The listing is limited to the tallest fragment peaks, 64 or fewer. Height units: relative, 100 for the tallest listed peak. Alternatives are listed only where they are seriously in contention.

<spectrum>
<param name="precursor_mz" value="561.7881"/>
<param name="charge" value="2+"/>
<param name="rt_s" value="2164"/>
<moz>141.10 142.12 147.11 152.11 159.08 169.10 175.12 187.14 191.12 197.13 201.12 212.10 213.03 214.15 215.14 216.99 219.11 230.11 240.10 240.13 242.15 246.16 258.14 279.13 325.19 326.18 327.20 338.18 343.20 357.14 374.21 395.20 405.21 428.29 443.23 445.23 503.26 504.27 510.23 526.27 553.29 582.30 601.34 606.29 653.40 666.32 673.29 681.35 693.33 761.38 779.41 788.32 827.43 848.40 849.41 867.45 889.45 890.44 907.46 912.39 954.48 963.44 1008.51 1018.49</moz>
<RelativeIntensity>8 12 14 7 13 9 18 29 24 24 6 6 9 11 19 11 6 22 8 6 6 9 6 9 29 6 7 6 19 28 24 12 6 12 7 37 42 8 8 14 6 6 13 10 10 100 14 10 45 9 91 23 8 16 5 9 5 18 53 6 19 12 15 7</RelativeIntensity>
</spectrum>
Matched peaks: 147.11 -> y_1, 867.45 -> y_7, 954.48 -> y_8, 526.27 -> y_9^2, 169.10 -> b_2, 258.14 -> y_2-18, 141.10 -> a_2
Rank 1: APSSVYLEEK, probable, 90%
Molecular formula: C50H79N11O18
Explained intensity: 7%
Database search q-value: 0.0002
Protein's organism: Bos taurus
Order taken from the database: S4-E9
Likely co-fragmented peptide: LTQLYEQAR [z=2] - 175.12 -> y_1, 215.14 -> b_2, 246.16 -> y_2, 343.20 -> b_3, 374.21 -> y_3, 503.26 -> y_4, 666.32 -> y_5, 779.41 -> y_6, 907.46 -> y_7, 1008.51 -> y_8

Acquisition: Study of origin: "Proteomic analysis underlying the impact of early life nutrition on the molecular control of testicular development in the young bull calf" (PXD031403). The sample was obtained from Bos taurus. Sample details: material: testes parenchyma. Cleaved with trypsin. Instrument: Q Exactive; fragmentation: HCD.